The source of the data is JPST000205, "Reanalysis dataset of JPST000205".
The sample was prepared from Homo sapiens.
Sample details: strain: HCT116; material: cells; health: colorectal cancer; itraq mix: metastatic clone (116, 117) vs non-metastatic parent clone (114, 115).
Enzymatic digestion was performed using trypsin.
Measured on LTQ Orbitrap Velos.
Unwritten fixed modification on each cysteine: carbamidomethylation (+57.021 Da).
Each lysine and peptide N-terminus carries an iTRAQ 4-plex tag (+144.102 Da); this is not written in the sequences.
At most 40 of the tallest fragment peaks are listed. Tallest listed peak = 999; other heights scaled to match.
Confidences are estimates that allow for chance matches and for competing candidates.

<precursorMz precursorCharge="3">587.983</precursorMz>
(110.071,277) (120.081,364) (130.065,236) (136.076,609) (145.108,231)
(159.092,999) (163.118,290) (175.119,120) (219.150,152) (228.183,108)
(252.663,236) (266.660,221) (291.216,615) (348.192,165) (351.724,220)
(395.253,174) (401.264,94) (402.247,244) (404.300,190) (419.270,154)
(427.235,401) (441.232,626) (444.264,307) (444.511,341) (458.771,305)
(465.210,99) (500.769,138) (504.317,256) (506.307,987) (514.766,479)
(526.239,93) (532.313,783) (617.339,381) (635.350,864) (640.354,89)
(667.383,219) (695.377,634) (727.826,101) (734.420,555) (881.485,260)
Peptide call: HLHYWFVESQK (firm)
Matched intensity: 73%
Species: Homo sapiens
Precursor neutral mass: 1760.927 Da
Residues whose order the peaks leave open: H1-L2
Explained peaks: 110.071 imm. H, 120.081 imm. F, 136.076 imm. Y, 145.108 whole tag, 159.092 imm. W, 266.660 b3++, 291.216 y1, 348.192 b4++, 395.253 b2, 401.264 y2-H2O, 402.247 y2-NH3, 419.270 y2, 441.232 b5++, 504.317 a3, 506.307 y3, 514.766 b6++, 532.313 b3, 617.339 y4-H2O, 635.350 y4, 667.383 a4, 695.377 b4, 734.420 y5